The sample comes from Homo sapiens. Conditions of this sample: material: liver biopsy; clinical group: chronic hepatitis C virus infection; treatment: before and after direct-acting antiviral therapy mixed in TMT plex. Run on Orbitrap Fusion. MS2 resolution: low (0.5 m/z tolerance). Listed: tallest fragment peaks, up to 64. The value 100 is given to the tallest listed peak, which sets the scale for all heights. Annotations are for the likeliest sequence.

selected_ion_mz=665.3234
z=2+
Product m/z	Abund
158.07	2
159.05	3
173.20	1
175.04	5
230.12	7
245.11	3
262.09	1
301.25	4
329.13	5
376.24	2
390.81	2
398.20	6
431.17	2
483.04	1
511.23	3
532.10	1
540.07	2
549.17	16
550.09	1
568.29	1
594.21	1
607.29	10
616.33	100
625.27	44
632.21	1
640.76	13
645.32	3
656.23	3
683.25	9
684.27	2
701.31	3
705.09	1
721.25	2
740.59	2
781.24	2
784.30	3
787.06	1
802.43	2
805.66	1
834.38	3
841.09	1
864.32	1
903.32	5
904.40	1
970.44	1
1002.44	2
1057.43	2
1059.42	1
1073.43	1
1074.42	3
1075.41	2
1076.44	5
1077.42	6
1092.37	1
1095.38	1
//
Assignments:
616.33,prec-H3PO4^2+
549.17,y4
683.25,b5-H3PO4
398.20,b2-H3PO4
175.04,y1
329.13,b1
903.32,y8-H3PO4
301.25,a1
159.05,imm W
834.38,y7
656.23,prec-H2O^2+
245.11,y2-NH3
784.30,b6-H3PO4
511.23,b3-H3PO4
721.25,y6
781.24,b5
684.27,b5-H3PO4 13C
1057.43,b8-H3PO4
970.44,b7-H3PO4
550.09,y4 13C
568.29,b4-H3PO4
904.40,y8-H3PO4 13C
262.09,y2
Top hit: (tmt)-VS(ph)LGDTWSR
Probability: 0.99
Calculated mass: 1328.6329 Da | Mass error: -0.5 ppm | Intensity explained: 58% | Backbone bonds with an ion: 6 of 8 | Protein: Peroxisomal acyl-coenzyme A oxidase 2 (ACOX2, Q99424) | Location: 8-16 | Neutral mass: 1328.632 Da